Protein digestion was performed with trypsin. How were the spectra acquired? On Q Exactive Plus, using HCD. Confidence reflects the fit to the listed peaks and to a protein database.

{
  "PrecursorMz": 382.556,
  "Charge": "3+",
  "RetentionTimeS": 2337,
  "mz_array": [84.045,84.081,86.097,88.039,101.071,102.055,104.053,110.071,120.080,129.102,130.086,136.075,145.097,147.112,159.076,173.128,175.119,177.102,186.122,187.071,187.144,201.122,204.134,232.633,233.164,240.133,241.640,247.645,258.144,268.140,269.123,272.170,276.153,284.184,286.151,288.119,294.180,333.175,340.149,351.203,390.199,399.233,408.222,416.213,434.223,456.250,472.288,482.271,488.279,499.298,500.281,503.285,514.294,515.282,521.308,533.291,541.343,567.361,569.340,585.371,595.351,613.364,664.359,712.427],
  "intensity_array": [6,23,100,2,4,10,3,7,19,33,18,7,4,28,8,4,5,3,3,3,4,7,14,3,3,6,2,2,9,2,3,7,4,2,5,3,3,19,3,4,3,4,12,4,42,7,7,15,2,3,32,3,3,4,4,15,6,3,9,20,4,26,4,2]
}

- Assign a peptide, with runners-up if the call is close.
  ERLTIVTGEK
Estimated probability: 0.99

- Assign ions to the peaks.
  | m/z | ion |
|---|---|
| 84.045 | immonium E-H2O |
| 84.081 | immonium K-NH3 |
| 86.097 | immonium L/I |
| 102.055 | a1 |
| 129.102 | y1-H2O |
| 130.086 | y1-NH3 |
| 147.112 | y1 |
| 159.076 | int TG |
| 173.128 | int VT-CO |
| 187.071 | int GE |
| 201.122 | int VT |
| 241.640 | b4-H2O²⁺ |
| 258.144 | y2-H2O |
| 268.140 | b2-H2O |
| 269.123 | b2-NH3 |
| 276.153 | y2 |
| 286.151 | b2 |
| 288.119 | int TGE |
| 333.175 | y3 |
| 399.233 | b3 |
| 416.213 | y4-H2O |
| 434.223 | y4 |
| 472.288 | a4 |
| 482.271 | b4-H2O |
| 500.281 | b4 |
| 515.282 | y5-H2O |
| 533.291 | y5 |
| 585.371 | a5 |
| 595.351 | b5-H2O |
| 613.364 | b5 |
| 712.427 | b6 |